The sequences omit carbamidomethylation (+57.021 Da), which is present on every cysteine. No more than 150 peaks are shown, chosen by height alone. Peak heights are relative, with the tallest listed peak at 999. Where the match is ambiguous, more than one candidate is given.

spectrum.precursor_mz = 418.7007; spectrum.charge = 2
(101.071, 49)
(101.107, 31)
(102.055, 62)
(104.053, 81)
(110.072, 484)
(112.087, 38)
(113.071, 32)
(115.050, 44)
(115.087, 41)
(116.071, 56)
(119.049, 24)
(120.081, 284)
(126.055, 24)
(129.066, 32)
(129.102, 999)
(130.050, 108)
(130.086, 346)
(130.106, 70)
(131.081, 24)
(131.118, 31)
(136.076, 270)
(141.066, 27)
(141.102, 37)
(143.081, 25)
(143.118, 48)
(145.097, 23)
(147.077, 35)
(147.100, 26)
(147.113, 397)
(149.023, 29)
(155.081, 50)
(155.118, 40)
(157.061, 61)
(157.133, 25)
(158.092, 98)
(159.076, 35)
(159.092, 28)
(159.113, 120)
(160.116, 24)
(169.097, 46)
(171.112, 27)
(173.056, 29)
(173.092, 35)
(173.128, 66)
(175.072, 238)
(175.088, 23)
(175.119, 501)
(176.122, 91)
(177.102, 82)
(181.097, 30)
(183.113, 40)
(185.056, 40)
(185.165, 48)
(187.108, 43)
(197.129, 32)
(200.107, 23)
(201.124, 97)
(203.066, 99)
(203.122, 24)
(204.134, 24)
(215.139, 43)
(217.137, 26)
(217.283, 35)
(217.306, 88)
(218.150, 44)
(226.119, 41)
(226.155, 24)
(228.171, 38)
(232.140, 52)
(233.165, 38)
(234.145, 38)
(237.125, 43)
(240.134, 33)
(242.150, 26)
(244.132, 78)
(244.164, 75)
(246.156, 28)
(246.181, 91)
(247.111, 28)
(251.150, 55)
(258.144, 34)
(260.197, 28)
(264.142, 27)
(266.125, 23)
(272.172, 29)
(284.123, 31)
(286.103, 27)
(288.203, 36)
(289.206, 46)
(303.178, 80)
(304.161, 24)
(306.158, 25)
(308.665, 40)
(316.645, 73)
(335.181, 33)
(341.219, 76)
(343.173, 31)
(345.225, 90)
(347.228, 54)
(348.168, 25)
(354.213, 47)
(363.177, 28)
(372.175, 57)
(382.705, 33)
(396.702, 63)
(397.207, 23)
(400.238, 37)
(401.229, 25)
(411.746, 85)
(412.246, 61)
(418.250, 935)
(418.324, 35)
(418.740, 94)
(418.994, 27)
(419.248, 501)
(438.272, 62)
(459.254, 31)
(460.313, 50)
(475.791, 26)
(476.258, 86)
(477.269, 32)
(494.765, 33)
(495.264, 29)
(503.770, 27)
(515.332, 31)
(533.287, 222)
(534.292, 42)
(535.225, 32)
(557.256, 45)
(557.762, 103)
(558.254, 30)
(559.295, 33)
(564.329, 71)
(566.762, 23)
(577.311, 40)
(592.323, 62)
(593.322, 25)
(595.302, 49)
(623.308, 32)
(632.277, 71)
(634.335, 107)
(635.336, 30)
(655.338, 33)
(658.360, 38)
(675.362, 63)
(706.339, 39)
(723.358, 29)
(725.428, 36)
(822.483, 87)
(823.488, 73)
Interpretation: DSTGMLGR (confidence 99%)
PTMs: none
Elemental formula: C32H57N11O13S
Error: +1.2 ppm
Bond coverage: 5 of 7
Species: Homo sapiens
Observed mass: 835.387 Da
Order taken from the database: D1-S2, G4-M5
Peak identities: 175.119 -> y1, 175.072 -> a2, 533.287 -> y5, 634.335 -> y6, 203.066 -> b2, 158.092 -> y1-NH3, 176.122 -> y1 13C, 345.225 -> y3, 104.053 -> M immonium, 232.140 -> y2, 534.292 -> y5 13C, 308.665 -> y6-H2O++, 185.056 -> b2-H2O, 112.087 -> R-NH3 immonium, 635.336 -> y6 13C, 286.103 -> b3-H2O

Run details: The specimen is from Homo sapiens. Sample conditions: material: brain tissue; clinical group: idiopathic Parkinson's disease. Peptides were produced with trypsin as the protease. Spectra were recorded on Q Exactive HF using HCD fragmentation.